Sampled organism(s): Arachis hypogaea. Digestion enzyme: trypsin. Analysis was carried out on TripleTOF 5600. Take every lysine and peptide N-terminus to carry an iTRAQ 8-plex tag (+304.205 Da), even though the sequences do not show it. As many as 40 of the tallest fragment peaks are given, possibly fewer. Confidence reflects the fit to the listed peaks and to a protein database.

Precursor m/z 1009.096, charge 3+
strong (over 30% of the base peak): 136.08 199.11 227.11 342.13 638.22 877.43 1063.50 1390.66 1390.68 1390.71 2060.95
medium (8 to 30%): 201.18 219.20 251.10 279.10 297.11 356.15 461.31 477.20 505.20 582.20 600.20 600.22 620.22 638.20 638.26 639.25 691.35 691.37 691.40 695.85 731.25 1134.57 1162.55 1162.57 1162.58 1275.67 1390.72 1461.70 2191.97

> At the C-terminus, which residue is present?
That is aspartate (D).

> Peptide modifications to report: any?
The answer is no.

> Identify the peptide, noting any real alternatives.
RDDGEWVLDAPEEEDMPVPEDYD (99%)

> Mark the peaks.
y2 297.11, y5 638.22, b1 461.31, b3 691.37, b5 877.43, b6 1063.50, b7 1162.58, b8 1275.67, b9 1390.68, b9++ 695.85, b10 1461.70, b15 2060.95, b16 2191.97, y2-H2O 279.10, y5-H2O 620.22, a7 1134.57, int PEEEDM 731.25, imm Y 136.08

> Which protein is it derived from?
Phospholipase A1 (Ahy_B03g066632, A0A445A4R0), residues 397 to 419.

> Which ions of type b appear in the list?
b1, b3, b5, b6, b7, b8, b9, b10, b15 and b16.

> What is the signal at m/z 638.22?
The peak at m/z 638.22 belongs to y5, i.e. the last 5 residues (PEDYD), charge 1+.